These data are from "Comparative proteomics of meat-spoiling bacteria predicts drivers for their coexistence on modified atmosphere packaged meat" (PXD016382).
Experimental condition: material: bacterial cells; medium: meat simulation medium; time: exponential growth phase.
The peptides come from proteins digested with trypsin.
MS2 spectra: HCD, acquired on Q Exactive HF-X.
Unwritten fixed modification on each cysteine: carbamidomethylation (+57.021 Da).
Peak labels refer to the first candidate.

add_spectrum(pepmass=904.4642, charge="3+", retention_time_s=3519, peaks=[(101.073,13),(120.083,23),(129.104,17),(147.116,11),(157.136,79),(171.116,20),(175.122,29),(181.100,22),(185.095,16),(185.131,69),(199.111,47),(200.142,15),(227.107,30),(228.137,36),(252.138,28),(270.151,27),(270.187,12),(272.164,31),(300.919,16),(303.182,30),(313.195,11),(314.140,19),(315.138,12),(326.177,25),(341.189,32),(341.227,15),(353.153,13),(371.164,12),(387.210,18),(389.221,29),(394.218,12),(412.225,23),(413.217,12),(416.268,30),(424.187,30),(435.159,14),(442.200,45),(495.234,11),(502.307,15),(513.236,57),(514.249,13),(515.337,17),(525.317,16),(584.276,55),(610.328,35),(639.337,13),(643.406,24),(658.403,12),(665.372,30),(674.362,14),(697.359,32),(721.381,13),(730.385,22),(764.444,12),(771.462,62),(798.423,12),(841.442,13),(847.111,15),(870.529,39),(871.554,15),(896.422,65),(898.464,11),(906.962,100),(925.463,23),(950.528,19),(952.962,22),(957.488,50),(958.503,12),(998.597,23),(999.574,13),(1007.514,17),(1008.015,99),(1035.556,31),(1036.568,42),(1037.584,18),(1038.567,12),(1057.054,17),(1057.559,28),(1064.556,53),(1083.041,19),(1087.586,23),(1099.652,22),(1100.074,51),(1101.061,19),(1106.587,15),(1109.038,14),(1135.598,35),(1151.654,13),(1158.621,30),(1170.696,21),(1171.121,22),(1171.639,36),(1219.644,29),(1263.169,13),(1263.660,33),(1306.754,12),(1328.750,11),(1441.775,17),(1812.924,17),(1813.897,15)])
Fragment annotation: y1 (147.116) | y3 (389.221) | y4 (502.307) | y5 (665.372) | y6 (764.444) | y7 (950.528) | y8 (1087.586) | y9 (1158.621) | y15 (1812.924) | y15²⁺ (906.962) | y16²⁺ (957.488) | y17²⁺ (1008.015) | y18²⁺ (1064.556) | y19²⁺ (1100.074) | y20²⁺ (1135.598) | y21²⁺ (1171.121) | y23³⁺ (847.111) | b4 (371.164) | b5 (442.200) | b6 (513.236) | b7 (584.276) | b8 (697.359) | y1-H2O (129.104) | b4-H2O (353.153) | b5-H2O (424.187) | precursor-H2O³⁺ (898.464) | int PTA-H2O (252.138) | int PTA (270.151) | int DPT (314.140) | int PTAA (341.189) | int PTAAA (412.225) | Q immonium (101.073)
First choice: GDPTAAALTTPEEEAVAHWVYLNQK 99%
Mods: none
Molecular formula: C121H183N31O40
Calculated mass: 2710.3239 Da
Bonds covered: 16 of 24
Protein: histidine kinase (kdpD, A0A1D2KNF9)
Position in protein: 565-589
Species: Brochothrix thermosphacta
Measured neutral mass: 2710.371 Da
Residues whose order the peaks leave open: G1-D2, P3-T4, P11-V16, N23-Q24
Further peaks fit a co-eluting peptide: ALSPEVVGEEHYEVATQVQQVLQR, charge 3, m/z 903.82; its peaks: y1 (175.122) | b2 (185.131) | b3 (272.164) | y2 (303.182) | y3 (416.268) | y4 (515.337) | y6 (771.462) | y7 (870.529)